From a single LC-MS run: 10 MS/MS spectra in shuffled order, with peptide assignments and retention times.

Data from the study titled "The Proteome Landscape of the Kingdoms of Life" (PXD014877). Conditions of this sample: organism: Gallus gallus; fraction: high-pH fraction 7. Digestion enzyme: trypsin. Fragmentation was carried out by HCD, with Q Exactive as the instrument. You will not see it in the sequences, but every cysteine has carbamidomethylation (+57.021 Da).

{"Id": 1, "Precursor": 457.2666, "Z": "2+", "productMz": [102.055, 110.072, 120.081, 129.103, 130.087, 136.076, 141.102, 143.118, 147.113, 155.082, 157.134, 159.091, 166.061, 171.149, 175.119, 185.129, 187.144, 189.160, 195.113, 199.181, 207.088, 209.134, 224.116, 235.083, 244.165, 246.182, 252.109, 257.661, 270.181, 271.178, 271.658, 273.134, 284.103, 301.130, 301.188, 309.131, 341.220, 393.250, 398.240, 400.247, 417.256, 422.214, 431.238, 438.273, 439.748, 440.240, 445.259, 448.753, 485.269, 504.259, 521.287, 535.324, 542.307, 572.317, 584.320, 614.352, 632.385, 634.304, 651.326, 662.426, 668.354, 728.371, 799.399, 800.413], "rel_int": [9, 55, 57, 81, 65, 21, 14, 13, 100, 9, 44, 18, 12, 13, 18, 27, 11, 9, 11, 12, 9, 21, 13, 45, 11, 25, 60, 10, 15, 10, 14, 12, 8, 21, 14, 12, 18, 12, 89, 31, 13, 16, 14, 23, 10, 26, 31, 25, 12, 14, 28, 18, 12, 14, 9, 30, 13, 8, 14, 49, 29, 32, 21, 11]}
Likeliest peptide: NHGLVFVK [99%]
Labelled peaks: immonium H at 110.072 | immonium F at 120.081 | y1-H2O at 129.103 | y1-NH3 at 130.087 | y1 at 147.113 | a2 at 224.116 | b2-NH3 at 235.083 | y2 at 246.182 | b2 at 252.109 | int. GLV at 270.181 | b3 at 309.131 | y3 at 393.250 | y7 2+ at 400.247 | b4 at 422.214 | p-NH3 2+ at 448.753 | b5-NH3 at 504.259 | b5 at 521.287 | b6-NH3 at 651.326 | y6 at 662.426 | b6 at 668.354
Recorded at 68.7 min

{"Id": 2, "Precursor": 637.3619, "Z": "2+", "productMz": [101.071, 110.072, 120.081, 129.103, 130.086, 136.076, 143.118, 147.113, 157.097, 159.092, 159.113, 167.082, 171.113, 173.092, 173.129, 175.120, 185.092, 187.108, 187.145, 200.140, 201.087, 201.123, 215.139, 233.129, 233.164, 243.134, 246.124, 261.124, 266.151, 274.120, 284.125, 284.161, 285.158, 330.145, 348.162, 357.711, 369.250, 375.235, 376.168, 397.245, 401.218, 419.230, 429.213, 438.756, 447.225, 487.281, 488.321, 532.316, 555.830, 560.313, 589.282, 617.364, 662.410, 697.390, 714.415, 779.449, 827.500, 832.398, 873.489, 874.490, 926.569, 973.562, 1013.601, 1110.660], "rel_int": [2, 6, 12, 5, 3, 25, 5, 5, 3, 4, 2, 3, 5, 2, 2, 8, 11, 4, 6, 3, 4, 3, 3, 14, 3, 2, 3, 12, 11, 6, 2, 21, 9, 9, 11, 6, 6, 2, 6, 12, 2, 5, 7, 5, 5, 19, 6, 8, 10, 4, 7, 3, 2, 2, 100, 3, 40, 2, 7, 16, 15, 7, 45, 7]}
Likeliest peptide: YPSVLPEITVR [99%]
Labelled peaks: immonium Y at 136.076 | int. PS-CO at 157.097 | int. SV-CO at 159.113 | int. PS-H2O at 167.082 | int. TV-CO at 173.129 | y1 at 175.120 | int. PS at 185.092 | int. SV at 187.108 | int. IT-CO at 187.145 | int. TV at 201.123 | int. IT at 215.139 | a2 at 233.129 | int. EI at 243.134 | b2 at 261.124 | int. PSV-H2O at 266.151 | int. PSV at 284.161 | b3-H2O at 330.145 | y6 2+ at 357.711 | y3 at 375.235 | int. PSVL at 397.245 | a4 at 419.230 | b4-H2O at 429.213 | b4 at 447.225 | y4 at 488.321 | a5 at 532.316 | y10 2+ at 555.830 | b5 at 560.313 | y5 at 617.364 | y6-NH3 at 697.390 | y6 at 714.415 | y7 at 827.500 | y8 at 926.569 | y9 at 1013.601 | y10 at 1110.660
Recorded at 142.5 min

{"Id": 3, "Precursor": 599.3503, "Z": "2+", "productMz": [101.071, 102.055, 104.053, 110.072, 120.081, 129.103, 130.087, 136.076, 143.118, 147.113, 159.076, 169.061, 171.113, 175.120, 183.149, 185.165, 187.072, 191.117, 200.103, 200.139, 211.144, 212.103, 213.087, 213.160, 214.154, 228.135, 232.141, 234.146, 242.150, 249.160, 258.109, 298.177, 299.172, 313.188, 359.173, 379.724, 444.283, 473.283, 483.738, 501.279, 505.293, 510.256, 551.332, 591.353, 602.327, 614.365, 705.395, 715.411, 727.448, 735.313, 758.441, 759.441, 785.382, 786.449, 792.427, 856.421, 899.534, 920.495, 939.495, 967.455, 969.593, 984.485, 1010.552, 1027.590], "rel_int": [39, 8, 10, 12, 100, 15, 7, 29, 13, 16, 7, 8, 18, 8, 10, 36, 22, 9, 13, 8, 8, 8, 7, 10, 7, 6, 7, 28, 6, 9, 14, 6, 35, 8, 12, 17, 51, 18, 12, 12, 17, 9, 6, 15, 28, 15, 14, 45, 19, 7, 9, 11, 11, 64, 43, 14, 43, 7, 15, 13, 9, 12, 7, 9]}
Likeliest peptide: VAQLALELQGR [99%]
Labelled peaks: immonium Q at 101.071 | immonium E at 102.055 | a2 at 143.118 | b2 at 171.113 | y1 at 175.120 | y2 at 232.141 | b3 at 299.172 | int. AQL at 313.188 | y4 at 473.283 | y9-H2O 2+ at 505.293 | y5 at 602.327 | y6 at 715.411 | y7 at 786.449 | y8 at 899.534 | y9 at 1027.590
Likely co-fragmented peptide: EGAFSNFPISK, 2+, precursor 598.80. Ions: y1 at 147.113 | b2 at 187.072 | y2 at 234.146 | b3 at 258.109 | y4 at 444.283 | y5 at 591.353 | y6 at 705.395 | y7 at 792.427 | y8 at 939.495
Recorded at 108.9 min

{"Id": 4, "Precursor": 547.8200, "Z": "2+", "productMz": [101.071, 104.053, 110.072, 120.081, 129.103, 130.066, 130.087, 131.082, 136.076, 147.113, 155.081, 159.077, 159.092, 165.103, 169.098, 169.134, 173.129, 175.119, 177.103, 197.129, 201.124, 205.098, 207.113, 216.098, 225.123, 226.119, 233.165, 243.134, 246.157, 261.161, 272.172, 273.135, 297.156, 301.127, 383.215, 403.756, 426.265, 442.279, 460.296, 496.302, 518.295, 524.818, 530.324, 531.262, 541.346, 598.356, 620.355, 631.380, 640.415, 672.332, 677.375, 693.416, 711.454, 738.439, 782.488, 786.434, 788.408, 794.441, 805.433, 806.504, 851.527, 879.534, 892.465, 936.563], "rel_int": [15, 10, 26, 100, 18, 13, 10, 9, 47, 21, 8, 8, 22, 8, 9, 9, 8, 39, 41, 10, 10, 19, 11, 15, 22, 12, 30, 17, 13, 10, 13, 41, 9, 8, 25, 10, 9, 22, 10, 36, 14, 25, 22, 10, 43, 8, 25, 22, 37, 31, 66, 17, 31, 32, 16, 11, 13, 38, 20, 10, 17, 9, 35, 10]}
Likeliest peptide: SAGPAAVVAVPR [99%]
Labelled peaks: a2 at 131.082 | b2 at 159.077 | y1 at 175.119 | b3 at 216.098 | y2 at 272.172 | y4 at 442.279 | y5 at 541.346 | y6 at 640.415 | y7 at 711.454 | y8 at 782.488 | y9 at 879.534 | y10 at 936.563
Recorded at 85.1 min

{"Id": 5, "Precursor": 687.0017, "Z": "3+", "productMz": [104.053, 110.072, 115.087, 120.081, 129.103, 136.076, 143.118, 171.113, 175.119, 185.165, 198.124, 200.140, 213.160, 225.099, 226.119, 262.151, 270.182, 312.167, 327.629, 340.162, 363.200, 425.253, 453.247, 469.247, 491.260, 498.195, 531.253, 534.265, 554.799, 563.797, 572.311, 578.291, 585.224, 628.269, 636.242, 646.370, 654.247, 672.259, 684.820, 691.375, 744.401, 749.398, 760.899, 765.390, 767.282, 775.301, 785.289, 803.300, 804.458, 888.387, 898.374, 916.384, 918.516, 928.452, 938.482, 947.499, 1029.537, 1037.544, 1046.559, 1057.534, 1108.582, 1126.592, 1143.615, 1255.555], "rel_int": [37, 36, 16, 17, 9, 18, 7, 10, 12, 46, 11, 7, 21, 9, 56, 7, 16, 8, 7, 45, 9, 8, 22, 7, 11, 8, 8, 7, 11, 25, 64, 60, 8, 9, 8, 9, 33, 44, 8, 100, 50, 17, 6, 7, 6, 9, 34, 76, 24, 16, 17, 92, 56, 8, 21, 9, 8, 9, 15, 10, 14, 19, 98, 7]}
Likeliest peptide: HSSDASSMLPQNILSQTSR [99%]
Labelled peaks: immonium M at 104.053 | immonium H at 110.072 | y1 at 175.119 | int. PQ-CO at 198.124 | b2 at 225.099 | int. PQ at 226.119 | y2 at 262.151 | b7-H2O 2+ at 327.629 | int. PQN at 340.162 | y3 at 363.200 | int. LPQN at 453.247 | y4 at 491.260 | b5 at 498.195 | y10-NH3 2+ at 563.797 | y10 2+ at 572.311 | y5 at 578.291 | b6 at 585.224 | b12 2+ at 628.269 | b7-H2O at 654.247 | b7 at 672.259 | b13 2+ at 684.820 | y6 at 691.375 | a8 at 775.301 | b8-H2O at 785.289 | b8 at 803.300 | y7 at 804.458 | a9 at 888.387 | b9-H2O at 898.374 | b9 at 916.384 | y9-NH3 at 1029.537 | y9 at 1046.559 | y10-NH3 at 1126.592 | y10 at 1143.615
Recorded at 121.7 min

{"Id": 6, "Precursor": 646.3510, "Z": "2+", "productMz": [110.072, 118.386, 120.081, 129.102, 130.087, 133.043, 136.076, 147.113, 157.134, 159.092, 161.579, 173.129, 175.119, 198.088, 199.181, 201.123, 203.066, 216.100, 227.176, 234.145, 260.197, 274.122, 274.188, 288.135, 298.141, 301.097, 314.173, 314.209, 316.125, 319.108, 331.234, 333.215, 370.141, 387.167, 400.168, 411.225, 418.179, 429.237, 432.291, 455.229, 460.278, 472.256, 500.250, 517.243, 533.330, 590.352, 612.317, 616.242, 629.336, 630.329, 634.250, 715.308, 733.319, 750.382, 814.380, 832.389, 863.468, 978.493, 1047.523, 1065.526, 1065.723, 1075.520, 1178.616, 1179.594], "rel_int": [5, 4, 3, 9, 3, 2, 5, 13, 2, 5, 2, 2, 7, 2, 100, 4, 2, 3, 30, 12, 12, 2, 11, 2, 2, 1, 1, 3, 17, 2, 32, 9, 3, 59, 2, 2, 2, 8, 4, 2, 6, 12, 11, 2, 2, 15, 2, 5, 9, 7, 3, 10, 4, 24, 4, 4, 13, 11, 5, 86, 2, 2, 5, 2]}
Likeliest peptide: LISDLCGTVVSK [99%]
Labelled peaks: y1-H2O at 129.102 | y1-NH3 at 130.087 | immonium C(cam) at 133.043 | y1 at 147.113 | int. IS-CO at 173.129 | a2 at 199.181 | int. IS at 201.123 | int. SD at 203.066 | b2 at 227.176 | y2 at 234.145 | int. LC at 274.122 | int. CGT-H2O at 301.097 | b3 at 314.209 | int. CGT at 319.108 | y3 at 333.215 | b4-H2O at 411.225 | int. CGTV at 418.179 | b4 at 429.237 | y5 at 533.330 | y6 at 590.352 | y7 at 750.382 | y8 at 863.468 | y9 at 978.493 | y10-H2O at 1047.523 | y10 at 1065.526 | y11 at 1178.616
Recorded at 99.4 min

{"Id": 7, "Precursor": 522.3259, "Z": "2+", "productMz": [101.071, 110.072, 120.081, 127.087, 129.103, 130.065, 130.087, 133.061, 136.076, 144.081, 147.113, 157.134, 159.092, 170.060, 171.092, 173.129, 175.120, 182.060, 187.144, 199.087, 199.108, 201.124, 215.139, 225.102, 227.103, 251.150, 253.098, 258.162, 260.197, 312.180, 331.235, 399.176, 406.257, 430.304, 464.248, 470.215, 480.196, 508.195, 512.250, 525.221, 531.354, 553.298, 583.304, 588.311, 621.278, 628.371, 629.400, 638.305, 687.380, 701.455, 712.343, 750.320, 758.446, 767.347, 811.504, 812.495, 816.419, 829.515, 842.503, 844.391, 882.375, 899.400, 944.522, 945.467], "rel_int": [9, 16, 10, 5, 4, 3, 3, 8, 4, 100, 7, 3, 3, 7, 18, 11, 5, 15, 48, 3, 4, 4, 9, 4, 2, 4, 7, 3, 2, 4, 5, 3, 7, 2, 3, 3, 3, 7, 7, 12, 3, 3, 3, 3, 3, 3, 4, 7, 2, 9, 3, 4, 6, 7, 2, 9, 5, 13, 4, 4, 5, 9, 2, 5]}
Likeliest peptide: TIQGLTVALK [99%]
Labelled peaks: immonium Q at 101.071 | y1-H2O at 129.103 | y1-NH3 at 130.087 | y1 at 147.113 | a2 at 187.144 | b2 at 215.139 | y2 at 260.197 | y3 at 331.235 | y8-H2O 2+ at 406.257 | y4 at 430.304 | y5 at 531.354 | y7 at 701.455 | y8-H2O at 811.504 | y8-NH3 at 812.495 | y8 at 829.515
Recorded at 112.7 min

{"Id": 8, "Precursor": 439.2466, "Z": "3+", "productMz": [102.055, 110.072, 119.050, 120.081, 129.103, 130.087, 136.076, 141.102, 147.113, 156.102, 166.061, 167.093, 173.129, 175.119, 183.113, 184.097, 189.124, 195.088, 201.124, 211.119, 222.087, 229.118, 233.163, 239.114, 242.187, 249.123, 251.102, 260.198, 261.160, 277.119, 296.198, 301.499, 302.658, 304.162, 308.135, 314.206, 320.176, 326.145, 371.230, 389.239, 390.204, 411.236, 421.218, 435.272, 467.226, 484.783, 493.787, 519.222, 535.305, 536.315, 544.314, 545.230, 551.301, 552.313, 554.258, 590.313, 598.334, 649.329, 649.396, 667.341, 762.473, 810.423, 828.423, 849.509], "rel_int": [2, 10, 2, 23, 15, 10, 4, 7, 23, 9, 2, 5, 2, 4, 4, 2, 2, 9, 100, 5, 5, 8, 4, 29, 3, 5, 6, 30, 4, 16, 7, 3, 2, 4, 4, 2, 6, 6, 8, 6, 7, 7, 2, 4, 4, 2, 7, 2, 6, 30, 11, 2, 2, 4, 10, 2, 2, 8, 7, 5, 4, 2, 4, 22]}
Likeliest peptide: DITHSIIFEIK [99%]
Labelled peaks: immonium E at 102.055 | immonium H at 110.072 | immonium F at 120.081 | y1-H2O at 129.103 | y1-NH3 at 130.087 | y1 at 147.113 | a2 at 201.124 | int. TH-CO at 211.119 | b2 at 229.118 | int. TH at 239.114 | y2-H2O at 242.187 | int. FE-CO at 249.123 | y2 at 260.198 | int. IF at 261.160 | int. FE at 277.119 | int. SII-H2O at 296.198 | int. THS-H2O at 308.135 | int. SII at 314.206 | int. THS at 326.145 | y3-H2O at 371.230 | y3 at 389.239 | int. IFE at 390.204 | b4 at 467.226 | y8-H2O 2+ at 484.783 | y8 2+ at 493.787 | y9-H2O 2+ at 535.305 | y9 2+ at 544.314 | b5 at 554.258 | b6-H2O at 649.329 | y5 at 649.396 | b6 at 667.341 | y6 at 762.473 | y7 at 849.509
Recorded at 149.4 min

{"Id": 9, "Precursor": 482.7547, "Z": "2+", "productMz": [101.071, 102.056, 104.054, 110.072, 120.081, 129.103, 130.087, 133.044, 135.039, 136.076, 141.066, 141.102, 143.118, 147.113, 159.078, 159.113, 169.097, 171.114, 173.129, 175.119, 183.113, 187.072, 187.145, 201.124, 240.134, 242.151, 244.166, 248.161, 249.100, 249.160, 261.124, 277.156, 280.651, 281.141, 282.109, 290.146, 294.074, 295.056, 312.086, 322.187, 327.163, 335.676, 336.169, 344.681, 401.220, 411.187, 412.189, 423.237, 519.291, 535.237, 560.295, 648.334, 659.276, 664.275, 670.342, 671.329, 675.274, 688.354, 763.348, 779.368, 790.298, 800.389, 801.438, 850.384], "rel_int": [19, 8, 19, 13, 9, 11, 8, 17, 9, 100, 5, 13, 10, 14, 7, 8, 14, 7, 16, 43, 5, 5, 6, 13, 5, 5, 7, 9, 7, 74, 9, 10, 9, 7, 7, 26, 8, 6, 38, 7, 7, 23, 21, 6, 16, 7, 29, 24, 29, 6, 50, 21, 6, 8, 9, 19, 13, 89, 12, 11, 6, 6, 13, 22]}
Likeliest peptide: YIQHTFR [99%]
Labelled peaks: immonium Q at 101.071 | immonium H at 110.072 | immonium F at 120.081 | immonium Y at 136.076 | y1 at 175.119 | int. IQ at 242.151 | a2 at 249.160 | b2 at 277.156 | y4 2+ at 280.651 | y2 at 322.187 | y5-H2O 2+ at 335.676 | y5-NH3 2+ at 336.169 | y5 2+ at 344.681 | y6 2+ at 401.220 | y3 at 423.237 | y4 at 560.295 | y5-H2O at 670.342 | y5-NH3 at 671.329 | y5 at 688.354 | y6 at 801.438
Recorded at 38.9 min

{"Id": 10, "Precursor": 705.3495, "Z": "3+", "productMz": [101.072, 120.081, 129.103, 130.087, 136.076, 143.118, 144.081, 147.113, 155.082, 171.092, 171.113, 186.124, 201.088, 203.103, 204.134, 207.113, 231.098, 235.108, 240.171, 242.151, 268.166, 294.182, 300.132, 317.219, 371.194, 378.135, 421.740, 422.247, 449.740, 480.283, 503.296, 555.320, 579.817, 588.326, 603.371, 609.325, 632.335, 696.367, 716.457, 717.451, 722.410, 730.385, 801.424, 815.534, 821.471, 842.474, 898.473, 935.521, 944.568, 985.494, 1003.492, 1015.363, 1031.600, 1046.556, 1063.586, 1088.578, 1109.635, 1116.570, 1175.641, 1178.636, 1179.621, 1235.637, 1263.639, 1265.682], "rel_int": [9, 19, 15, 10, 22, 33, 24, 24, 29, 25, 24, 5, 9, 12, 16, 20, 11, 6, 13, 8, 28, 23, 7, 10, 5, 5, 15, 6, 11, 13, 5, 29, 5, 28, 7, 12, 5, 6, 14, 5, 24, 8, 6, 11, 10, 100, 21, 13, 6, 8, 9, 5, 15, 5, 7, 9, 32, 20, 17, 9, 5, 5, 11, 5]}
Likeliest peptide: AVAEAGCYTQQNVLEYLGK [90%]
Labelled peaks: immonium Q at 101.072 | y1-H2O at 129.103 | y1-NH3 at 130.087 | immonium Y at 136.076 | a2 at 143.118 | y1 at 147.113 | b2 at 171.113 | y2-H2O at 186.124 | y2 at 204.134 | b3 at 242.151 | y3 at 317.219 | b4 at 371.194 | y4 at 480.283 | y5 at 609.325 | y6 at 722.410 | y7 at 821.471 | y8 at 935.521 | y9-NH3 at 1046.556 | y9 at 1063.586
Likely co-fragmented peptide: TEM(+15.99)SEVLTEILK, 2+, precursor 704.86. Ions: b2 at 231.098 | b3 at 378.135 | y5 at 603.371 | y6 at 716.457 | y8 at 944.568 | y9 at 1031.600 | y10 at 1178.636
Recorded at 145.9 min